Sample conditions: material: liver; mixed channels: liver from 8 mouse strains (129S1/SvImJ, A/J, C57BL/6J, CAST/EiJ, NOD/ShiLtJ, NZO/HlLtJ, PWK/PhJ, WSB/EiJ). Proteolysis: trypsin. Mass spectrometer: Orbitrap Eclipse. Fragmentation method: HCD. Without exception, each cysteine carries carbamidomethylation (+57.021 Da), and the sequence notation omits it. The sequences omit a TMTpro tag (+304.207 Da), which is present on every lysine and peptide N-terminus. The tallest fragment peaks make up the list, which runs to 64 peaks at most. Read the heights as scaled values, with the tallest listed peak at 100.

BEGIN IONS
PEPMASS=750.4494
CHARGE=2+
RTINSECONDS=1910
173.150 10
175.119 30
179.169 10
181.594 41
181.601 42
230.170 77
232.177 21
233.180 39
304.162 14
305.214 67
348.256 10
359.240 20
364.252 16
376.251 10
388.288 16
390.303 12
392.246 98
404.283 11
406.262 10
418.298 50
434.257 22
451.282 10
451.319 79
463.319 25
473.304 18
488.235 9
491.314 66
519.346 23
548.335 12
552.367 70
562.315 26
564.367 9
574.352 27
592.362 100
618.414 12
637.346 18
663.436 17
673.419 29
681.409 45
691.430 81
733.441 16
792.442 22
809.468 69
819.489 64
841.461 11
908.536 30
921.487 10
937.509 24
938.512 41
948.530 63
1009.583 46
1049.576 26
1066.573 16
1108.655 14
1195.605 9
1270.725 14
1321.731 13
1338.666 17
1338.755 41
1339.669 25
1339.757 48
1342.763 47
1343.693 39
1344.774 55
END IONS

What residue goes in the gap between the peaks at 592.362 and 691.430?
The separation is 99.068, consistent with valine (V) at residue mass 99.068.

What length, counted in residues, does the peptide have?
8 residues in total.

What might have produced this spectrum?
SVTVQETK
Confidence: firm, 99%

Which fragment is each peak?
whole tag = 305.214 | a1 = 364.252 | b1 = 392.246 | y1 = 451.319 | a2 = 463.319 | b2-H2O = 473.304 | b2 = 491.314 | y2 = 552.367 | a3 = 564.367 | b3-H2O = 574.352 | b3 = 592.362 | a4 = 663.436 | b4-H2O = 673.419 | y3 = 681.409 | b4 = 691.430 | y4-NH3 = 792.442 | y4 = 809.468 | b5 = 819.489 | y5 = 908.536 | b6 = 948.530 | y6 = 1009.583 | b7 = 1049.576 | y7 = 1108.655

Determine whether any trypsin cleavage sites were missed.
None.

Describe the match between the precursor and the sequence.
Referenced to the computed m/z of 750.4499, the error is -0.6 ppm.